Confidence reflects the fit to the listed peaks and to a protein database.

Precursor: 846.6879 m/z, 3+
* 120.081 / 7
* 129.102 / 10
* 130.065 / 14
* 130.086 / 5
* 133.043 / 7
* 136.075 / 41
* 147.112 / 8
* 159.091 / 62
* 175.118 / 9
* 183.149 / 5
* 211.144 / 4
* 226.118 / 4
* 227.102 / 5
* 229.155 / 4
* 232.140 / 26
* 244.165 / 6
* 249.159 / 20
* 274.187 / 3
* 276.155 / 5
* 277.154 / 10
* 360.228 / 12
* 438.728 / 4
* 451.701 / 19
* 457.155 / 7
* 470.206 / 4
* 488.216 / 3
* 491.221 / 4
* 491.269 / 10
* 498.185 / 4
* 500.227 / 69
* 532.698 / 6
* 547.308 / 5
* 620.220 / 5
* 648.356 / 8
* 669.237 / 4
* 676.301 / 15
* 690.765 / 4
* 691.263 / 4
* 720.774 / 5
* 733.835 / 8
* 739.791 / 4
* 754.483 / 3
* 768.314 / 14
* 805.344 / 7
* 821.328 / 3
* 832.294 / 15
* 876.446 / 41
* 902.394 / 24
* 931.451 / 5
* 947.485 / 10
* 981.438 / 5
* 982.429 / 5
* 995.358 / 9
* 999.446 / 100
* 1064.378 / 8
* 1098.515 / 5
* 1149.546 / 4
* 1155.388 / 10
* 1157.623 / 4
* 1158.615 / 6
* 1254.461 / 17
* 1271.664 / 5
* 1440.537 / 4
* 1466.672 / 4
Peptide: YPEDDPDYC[Carbamidomethyl]VWVPPEGQSGDGR
Estimated confidence: 99%
Other possibilities: none close
Modified residues: carbamidomethylation on C9
Formula: C110H152N28O40S
Calculated mass: 2537.0441 Da
Explained intensity: 63%
Residues whose order the peaks leave open: Y1-D5, P6-D7, G16-Q17, S18-D20
Labelled peaks: 133.043 is Imm-C(cam), 136.075 is Imm-Y, 159.091 is Imm-W, 175.118 is y1, 227.102 is PE internal, 232.140 is y2, 451.701 is y9^2, 457.155 is PEDD internal, 491.221 is y5, 500.227 is y10^2, 620.220 is b5, 669.237 is PEDDPD internal, 676.301 is y7, 805.344 is y8, 821.328 is PDYC[Carbamidomethyl]VW internal, 832.294 is b7, 902.394 is y9, 981.438 is y10-H2O, 982.429 is y10-NH3, 995.358 is b8, 999.446 is y10, 1098.515 is y11, 1155.388 is b9, 1254.461 is b10, 1440.537 is b11

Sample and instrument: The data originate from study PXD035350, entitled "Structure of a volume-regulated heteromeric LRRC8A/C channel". Species listed for the study: Homo sapiens and Mus musculus. Protease used: trypsin. Acquired on Orbitrap Exploris 480.